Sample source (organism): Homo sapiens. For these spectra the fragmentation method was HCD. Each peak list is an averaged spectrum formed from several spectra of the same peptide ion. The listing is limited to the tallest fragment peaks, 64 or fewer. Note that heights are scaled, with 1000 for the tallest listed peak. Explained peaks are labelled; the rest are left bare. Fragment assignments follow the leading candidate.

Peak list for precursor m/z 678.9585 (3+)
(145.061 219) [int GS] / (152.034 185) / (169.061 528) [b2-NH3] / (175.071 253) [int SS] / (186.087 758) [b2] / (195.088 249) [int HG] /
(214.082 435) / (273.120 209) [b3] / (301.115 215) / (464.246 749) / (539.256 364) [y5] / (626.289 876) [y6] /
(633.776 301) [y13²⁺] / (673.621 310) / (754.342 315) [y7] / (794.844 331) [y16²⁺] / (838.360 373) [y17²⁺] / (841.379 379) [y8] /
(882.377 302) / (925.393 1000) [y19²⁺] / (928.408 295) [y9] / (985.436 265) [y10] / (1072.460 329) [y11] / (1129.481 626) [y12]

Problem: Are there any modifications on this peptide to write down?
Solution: Modifications to report: none.

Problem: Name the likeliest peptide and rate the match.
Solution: GQSSSHGQHGSGSSQSSGYGR
Confidence: 99%
Could also be: -

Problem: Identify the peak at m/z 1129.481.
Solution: The ion y12 accounts for m/z 1129.481: the last 12 residues (GSGSSQSSGYGR), charge 1+.